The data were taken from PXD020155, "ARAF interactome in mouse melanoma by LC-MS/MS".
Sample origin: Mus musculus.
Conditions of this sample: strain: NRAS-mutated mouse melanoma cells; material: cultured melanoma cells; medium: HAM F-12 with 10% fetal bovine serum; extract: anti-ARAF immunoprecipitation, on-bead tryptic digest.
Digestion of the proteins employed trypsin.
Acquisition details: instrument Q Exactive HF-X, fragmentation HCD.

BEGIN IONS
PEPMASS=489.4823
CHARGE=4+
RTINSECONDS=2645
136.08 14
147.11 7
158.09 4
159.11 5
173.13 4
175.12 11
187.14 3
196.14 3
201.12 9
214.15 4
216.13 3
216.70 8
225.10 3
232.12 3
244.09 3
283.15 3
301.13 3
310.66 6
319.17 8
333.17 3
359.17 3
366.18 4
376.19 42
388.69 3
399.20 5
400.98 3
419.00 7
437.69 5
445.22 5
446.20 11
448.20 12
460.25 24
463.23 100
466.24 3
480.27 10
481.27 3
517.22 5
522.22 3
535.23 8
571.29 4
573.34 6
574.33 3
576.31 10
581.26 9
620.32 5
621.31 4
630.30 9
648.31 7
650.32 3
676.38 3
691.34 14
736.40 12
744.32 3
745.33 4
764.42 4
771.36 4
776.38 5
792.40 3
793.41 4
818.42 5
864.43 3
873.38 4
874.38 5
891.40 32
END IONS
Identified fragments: y16-17^2 at 891.40; y7-17^2 at 448.20; y15^3 at 581.26; y1 at 147.11; y6^2 at 399.20; y13^2 at 771.36; y5 at 650.32; y4 at 522.22
Call: VGGAEGTKLDDDFKDMEK (90%)
Mods: none
Elemental formula: C82H131N21O32S
Calculated monoisotopic mass: 1953.8990 Da
Error: +0.6 ppm
Explained intensity: 14%
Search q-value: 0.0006
Protein match: Endophilin-A2 (Sh3gl1, Q62419)
Species: Mus musculus
Measured neutral mass: 1953.900 Da